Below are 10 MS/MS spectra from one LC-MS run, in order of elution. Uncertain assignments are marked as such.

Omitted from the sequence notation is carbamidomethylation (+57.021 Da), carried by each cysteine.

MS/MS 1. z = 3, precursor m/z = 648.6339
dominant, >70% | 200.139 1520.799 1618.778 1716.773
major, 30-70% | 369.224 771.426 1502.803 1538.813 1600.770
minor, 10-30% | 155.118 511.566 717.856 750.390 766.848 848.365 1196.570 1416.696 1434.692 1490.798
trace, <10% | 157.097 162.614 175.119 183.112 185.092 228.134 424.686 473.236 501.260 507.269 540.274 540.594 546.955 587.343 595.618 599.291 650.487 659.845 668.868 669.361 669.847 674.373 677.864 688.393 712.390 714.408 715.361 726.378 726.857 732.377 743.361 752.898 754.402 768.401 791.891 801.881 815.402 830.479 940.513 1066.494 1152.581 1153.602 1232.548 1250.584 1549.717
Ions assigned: y1 +R = 175.119, y3 +PP = 369.224, y7 = 848.365, y7 2+ = 424.686, y12 2+ = 766.848, y14 +PS = 1716.773, b2 +NI = 228.134, y7-H3PO4 = 750.390, y12-H3PO4 = 1434.692, y12-H3PO4 2+ = 717.856, y14-H3PO4 = 1618.778, a2 = 200.139, int(PS-CO) = 157.097, int(PS) = 185.092, int(PSPHRL) = 688.393
Candidate: NIPSPHRLT(+79.97)PQSS(+79.97)PPR
Conf.: 70%
Lower-ranked matches: NIPSPHRLT(+79.97)PQS(+79.97)SPPR - 15%
Positional isomers that this scan does not fully resolve.

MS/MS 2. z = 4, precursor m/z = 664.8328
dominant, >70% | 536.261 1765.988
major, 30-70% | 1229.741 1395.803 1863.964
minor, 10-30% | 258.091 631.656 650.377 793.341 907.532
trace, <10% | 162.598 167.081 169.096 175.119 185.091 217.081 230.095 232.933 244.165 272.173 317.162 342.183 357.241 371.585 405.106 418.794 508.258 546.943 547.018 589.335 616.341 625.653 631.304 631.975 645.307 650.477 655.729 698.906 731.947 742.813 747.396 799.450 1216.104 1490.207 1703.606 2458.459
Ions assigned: y1 +R = 175.119, y2 +P = 272.173, y8 = 907.532, y11 +PPK = 1229.741, y13 2+ +PS(+79.97) = 747.396, y17 = 1863.964, b5 = 536.261, b6 2+ +P = 317.162, b7 +C = 793.341, y13-H3PO4 = 1395.803, y15-H3PO4 2+ = 799.450, y17-H3PO4 = 1765.988, int(PA) = 169.096, int(PC-CO) = 230.095, int(PC) = 258.091, int(PPF) = 342.183
Candidate: HGPPFPCPATTPS(+79.97)PPKPAPELKPR
Conf.: 90%
Matched intensity: 74% | Backbone bonds with an ion: 8 of 23 | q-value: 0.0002 | Protein match: Myosin light polypeptide 6 isoform X2 (LOC113065525, A0A6P6M8N4) | Protein positions: 21-44 | Stretches of unproven order: H1-F5, P8-T11, P12-S13, P14-K16, P17-K22

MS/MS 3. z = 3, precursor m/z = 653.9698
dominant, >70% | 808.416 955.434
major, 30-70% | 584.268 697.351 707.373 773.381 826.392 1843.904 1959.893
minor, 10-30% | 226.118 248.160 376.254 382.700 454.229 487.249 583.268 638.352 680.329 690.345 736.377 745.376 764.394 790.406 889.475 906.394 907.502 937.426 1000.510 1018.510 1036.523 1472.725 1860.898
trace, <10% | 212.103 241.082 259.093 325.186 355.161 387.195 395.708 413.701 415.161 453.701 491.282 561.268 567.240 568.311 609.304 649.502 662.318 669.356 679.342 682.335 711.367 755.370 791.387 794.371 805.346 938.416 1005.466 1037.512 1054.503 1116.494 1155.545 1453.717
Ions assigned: y2 +TK = 248.160, y3 +K = 376.254, y4 +D = 491.282, y5 +F = 638.352, y6 +S(+79.97) = 805.346, y7 +T = 906.394, y7 2+ = 453.701, y8 +V = 1005.466, y13 2+ = 794.371, b5 = 584.268, b6 +L = 697.351, b7 +E = 826.392, b7 2+ = 413.701, b8 +E = 955.434, b9 +V = 1054.503, b10 +T = 1155.545, y6-H3PO4 = 707.373, y7-H3PO4 = 808.416, y9-H3PO4 = 1036.523, y9-H2O = 1116.494, y13-H3PO4 2+ = 745.376, b3-H2O = 355.161, b5-NH3 = 567.240, b6-H2O = 679.342, b6-NH3 = 680.329, b8-H2O = 937.426, b8-NH3 = 938.416, a6 = 669.356, precursor = 1959.893, int(PN) = 212.103, int(EE-H2O) = 241.082, int(EE) = 259.093, int(PNL) = 325.186, int(PNLE) = 454.229, int(PNLEE) = 583.268, int(PNLEEV) = 682.335
Candidate: (+42.01)-SDKPNLEEVTS(+79.97)FDKTK
Conf.: 99%
Matched intensity: 63% | Backbone bonds with an ion: 11 of 15 | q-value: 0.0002 | Protein match: Thymosin beta (LOC113052908, A0A6P6KLJ3) | Protein positions: 2-17 | Stretches of unproven order: S1-K3, P4-N5, T15-K16

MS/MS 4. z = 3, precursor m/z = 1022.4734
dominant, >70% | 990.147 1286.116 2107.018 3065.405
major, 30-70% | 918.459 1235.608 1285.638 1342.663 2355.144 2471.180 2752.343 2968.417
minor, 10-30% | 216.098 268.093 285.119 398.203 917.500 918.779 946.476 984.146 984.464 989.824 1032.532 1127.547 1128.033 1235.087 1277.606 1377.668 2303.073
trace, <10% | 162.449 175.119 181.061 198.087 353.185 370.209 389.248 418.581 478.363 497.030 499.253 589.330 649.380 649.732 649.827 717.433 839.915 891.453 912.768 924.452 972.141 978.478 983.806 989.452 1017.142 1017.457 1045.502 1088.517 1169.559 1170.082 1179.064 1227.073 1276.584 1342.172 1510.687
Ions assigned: y1 +R = 175.119, y3 +TI = 389.248, y5 +AE = 589.330, y6 +K = 717.433, y8 +EA = 917.500, y9 +D = 1032.532, y19 = 2107.018, y20 2+ +F = 1127.547, y21 +T = 2355.144, y22 2+ +N = 1235.087, y23 2+ +T = 1285.638, y24 2+ +L = 1342.172, b2 +SQ = 216.098, b18 2+ = 1017.457, y19-NH3 2+ = 1045.502, y21-NH3 2+ = 1169.559, y25-H3PO4 = 2752.343, b2-H2O = 198.087, b3-H3PO4 = 285.119, b4-H3PO4 = 398.203, b5-H3PO4 = 499.253, precursor-H3PO4 3+ = 989.824, precursor = 3065.405
Candidate: SQS(+79.97)LTNTFSETLRGNTTDDEAKAETIR
Conf.: 95%
Matched intensity: 46% | Backbone bonds with an ion: 13 of 26 | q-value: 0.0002 | Protein match: Synapsin-3 (syn3, A0A6P6K4U1) | Protein positions: 499-525 | Stretches of unproven order: S1-Q2, S9-D18, E20-A21, A23-E24, T25-I26

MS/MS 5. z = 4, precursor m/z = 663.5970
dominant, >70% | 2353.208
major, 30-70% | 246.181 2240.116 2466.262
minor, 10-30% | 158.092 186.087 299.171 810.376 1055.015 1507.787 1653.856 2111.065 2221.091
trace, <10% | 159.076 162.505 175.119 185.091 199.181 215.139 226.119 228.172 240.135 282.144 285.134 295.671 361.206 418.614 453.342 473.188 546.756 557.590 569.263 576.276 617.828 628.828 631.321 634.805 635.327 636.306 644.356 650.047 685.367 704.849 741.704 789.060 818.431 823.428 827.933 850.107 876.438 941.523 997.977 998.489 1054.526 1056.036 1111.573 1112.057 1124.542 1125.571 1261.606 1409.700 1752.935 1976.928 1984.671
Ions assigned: y2 +VK = 246.181, y3 +D = 361.206, y11 2+ = 628.828, y12 2+ +L = 685.367, y14 +FH = 1653.856, y15 +V = 1752.935, y18 +DDK = 2111.065, y18 2+ = 1056.036, y19 +E = 2240.116, y20 +L = 2353.208, y21 +L = 2466.262, b2 +NA = 186.087, b3 +L = 299.171, y2-H2O = 228.172, y14-H2O 2+ = 818.431, y19-H2O 2+ = 1111.573, y19-NH3 2+ = 1112.057, b3-NH3 = 282.144, a2 = 158.092, int(FH) = 285.134, int(LEDD) = 473.188
Candidate: NALLEDDKVFHLVRPADELDDVK
Conf.: 90%
Matched intensity: 65% | Backbone bonds with an ion: 10 of 22 | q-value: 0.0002 | Stretches of unproven order: N1-A2, D6-K8, F10-H11, V13-D20, V22-K23

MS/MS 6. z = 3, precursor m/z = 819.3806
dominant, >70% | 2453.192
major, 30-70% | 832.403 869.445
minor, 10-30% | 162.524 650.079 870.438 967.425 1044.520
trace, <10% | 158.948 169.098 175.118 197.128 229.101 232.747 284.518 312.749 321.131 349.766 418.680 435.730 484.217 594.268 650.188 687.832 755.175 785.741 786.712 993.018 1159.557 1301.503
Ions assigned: y1 +R = 175.118, y5 2+ = 321.131, y8 +PQT = 967.425, y8 2+ = 484.217, b9 = 1044.520, y8-H3PO4 = 869.445, precursor-H3PO4 3+ = 786.712
Candidate: WERGDSISIMSNLPQTGS(+79.97)LER
Conf.: 40%
Lower-ranked matches: WERGDSISIMSNLPQT(+79.97)GSLER - 20%
Positional isomers that this scan does not fully resolve.

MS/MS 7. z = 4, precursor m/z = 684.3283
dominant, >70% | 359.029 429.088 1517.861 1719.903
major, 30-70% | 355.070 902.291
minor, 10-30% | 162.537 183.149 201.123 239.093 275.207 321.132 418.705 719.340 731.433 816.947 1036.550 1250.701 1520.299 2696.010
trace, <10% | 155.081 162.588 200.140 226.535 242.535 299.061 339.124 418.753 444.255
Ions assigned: y2 +KK = 275.207, y8 = 1036.550, y10 +TL = 1250.701, y13 +GPI = 1517.861, y14 2+ +D = 816.947, y15 +S = 1719.903, b2 +AK = 200.140, b8 = 902.291, int(GP) = 155.081, int(LS) = 201.123
Candidate: AKS(+79.97)MDSSDLSDGPITLQEYLEVKK
Conf.: 40%
Lower-ranked matches: AKSMDS(+79.97)SDLSDGPITLQEYLEVKK - 30%; AKSMDSS(+79.97)DLSDGPITLQEYLEVKK - 15%
Positional isomers that this scan does not fully resolve.
Protein match: LOW QUALITY PROTEIN: ARF GTPase-activating protein GIT1-like (LOC113114873, A0A6P6QWG3) | Protein positions: 417-440

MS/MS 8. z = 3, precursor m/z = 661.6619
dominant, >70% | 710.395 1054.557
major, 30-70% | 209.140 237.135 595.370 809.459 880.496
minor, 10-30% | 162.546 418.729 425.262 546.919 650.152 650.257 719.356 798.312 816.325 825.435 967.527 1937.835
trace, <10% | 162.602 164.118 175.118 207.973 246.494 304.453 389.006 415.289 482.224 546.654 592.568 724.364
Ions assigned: y1 +R = 175.118, y3 +HL = 425.262, y5 +GL = 595.370, y6 +D = 710.395, y7 +V = 809.459, y8 +A = 880.496, y9 +S = 967.527, y10 +S = 1054.557, b2 +HV = 237.135, b7 = 816.325, b7-H2O = 798.312, a2 = 209.140
Candidate: HVPS(+79.97)LDSISSAVDGLHLR
Conf.: 90%
Lower-ranked matches: HVPSLDS(+79.97)ISSAVDGLHLR - 10%
Positional isomers that this scan does not fully resolve.
Matched intensity: 73% | Backbone bonds with an ion: 10 of 17 | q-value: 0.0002 | Stretches of unproven order: H1-V2, P3-S7, G14-L15, H16-L17

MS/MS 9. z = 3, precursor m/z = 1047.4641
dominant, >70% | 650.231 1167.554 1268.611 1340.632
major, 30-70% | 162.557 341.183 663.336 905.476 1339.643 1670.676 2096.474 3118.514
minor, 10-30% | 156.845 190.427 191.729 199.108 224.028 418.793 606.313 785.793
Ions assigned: y4 = 606.313, y5 +G = 663.336, y7 +EI = 905.476, y9 +DF = 1167.554, y10 +T = 1268.611, y11 +A = 1339.643, b13-NH3 2+ = 785.793, b14-H2O = 1670.676, int(PDK) = 341.183
Candidate: VS(+79.97)PDKELDEDSEYTLATDFEIGHFFR
Conf.: 45%
Lower-ranked matches: VSPDKELDEDS(+79.97)EYTLATDFEIGHFFR - 10%
Positional isomers that this scan does not fully resolve.

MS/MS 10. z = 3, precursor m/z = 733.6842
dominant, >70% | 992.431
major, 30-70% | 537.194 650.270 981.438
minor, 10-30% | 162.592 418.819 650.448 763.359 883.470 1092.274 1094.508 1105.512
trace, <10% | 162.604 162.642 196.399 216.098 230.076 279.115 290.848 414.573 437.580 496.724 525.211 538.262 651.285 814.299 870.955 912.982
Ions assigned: y8 = 992.431, y8 2+ = 496.724, y9 +L = 1105.512, b8 = 981.438, b9 +L = 1094.508
Candidate: NVEKT(+79.97)LTDLLMQENESVR
Conf.: 40%
Lower-ranked matches: NVEKTLT(+79.97)DLLMQENESVR - 20%
Positional isomers that this scan does not fully resolve.

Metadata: The sample analysed here came from Carassius carassius. Enzymatic digestion was performed using trypsin. Acquisition instrument: Q Exactive.